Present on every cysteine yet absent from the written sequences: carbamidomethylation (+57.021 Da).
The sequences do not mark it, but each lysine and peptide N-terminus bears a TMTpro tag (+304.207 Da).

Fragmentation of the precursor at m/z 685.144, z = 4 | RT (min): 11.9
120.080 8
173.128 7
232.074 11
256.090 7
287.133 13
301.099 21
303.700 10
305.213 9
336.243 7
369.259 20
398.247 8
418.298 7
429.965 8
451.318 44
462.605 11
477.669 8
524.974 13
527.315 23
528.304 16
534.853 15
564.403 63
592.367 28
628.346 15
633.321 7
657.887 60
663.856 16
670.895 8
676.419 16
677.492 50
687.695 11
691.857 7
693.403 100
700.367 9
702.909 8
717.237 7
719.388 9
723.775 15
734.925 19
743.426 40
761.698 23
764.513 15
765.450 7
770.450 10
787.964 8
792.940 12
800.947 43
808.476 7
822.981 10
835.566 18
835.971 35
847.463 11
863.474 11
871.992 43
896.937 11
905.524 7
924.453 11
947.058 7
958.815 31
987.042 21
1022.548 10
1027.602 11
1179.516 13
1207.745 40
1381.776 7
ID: KLAFDMATNAACASLLK (very high)
Formula: C103[13C]21H208N24[15N]6O33S2
Monoisotopic mass: 2736.5488 Da
Share of listed intensity explained: 48%
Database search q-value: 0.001
Residues whose order the peaks leave open: L2-F4, T8-N9
Interpreted peaks:
b7^2 693.403
y2 564.403
b6^2 657.887
y3 677.492
y1 451.318
b9^2 800.947
b11^2 871.992
b5^2 592.367
b1^2 369.259
b8-H2O^2 734.925
y5 835.566
b4^2 534.853
y4 764.513
int ATN 287.133
b11-NH3^2 863.474
int AC 232.074
whole tag 305.213
imm F 120.080

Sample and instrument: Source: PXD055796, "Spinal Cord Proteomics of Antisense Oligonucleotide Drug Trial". Sample source (organism): Homo sapiens. Conditions of this sample: run type: fraction series; material: spinal cord tissue; extract: high-pH reversed-phase peptide fraction; fraction: 43. The protein sample was treated with trypsin for digestion. Instrument: Orbitrap Astral (fragmentation by HCD).